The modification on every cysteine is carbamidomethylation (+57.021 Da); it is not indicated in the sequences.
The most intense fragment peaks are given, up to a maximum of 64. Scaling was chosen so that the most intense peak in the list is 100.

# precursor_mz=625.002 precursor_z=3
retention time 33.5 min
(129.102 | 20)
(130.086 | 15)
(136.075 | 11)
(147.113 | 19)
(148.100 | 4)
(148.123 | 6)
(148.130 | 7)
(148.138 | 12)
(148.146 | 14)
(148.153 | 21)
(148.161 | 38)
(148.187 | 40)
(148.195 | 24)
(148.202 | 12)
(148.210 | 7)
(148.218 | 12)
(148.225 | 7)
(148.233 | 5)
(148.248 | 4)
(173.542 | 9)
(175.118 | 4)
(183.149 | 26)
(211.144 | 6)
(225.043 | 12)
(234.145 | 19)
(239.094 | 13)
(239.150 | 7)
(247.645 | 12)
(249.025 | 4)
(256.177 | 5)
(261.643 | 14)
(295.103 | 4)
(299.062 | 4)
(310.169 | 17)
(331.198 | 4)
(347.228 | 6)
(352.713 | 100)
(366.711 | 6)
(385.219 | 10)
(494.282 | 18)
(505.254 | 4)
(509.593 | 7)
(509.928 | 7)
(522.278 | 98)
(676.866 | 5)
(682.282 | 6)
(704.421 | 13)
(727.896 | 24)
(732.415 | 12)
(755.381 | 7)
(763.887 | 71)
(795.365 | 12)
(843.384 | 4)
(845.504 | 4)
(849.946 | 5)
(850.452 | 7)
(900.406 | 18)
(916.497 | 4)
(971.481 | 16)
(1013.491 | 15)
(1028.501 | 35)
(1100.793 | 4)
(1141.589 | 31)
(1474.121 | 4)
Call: VREHPILGPYVQDLSK + a sodium ion in place of a proton (+21.982 Da) (site open) (90%)
From protein: Kinesin-like protein KIF1C (KIF1C, O43896)
Position in protein: 168-183
Taxon: Homo sapiens
Observed mass: 1871.984 Da
Annotation: y1 (147.113); y2 (234.145); y3 (347.228); y8 (971.481); y9 (1028.501); y10 (1141.589); b2 (256.177); b3 (385.219); b4 (522.278); b4(2+) (261.643); b5(2+) (310.169); b6 (732.415); b6(2+) (366.711); b7 (845.504); b13(2+) (763.887); y1-H2O (129.102); y1-NH3 (130.086); b2-NH3 (239.150); b4-NH3 (505.254); b13-NH3(2+) (755.381); a4 (494.282); a6 (704.421); int. PI-CO (183.149); int. PI (211.144); immonium Y (136.075)

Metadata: The sample material stems from Homo sapiens. Sample conditions: material: purified recombinant KIF1C-GFP with PTPN21 FERM domain; treatment: PTPN21 FERM domain; salt: 150 mM NaCl. enzyme=trypsin. Acquisition instrument: Orbitrap Fusion.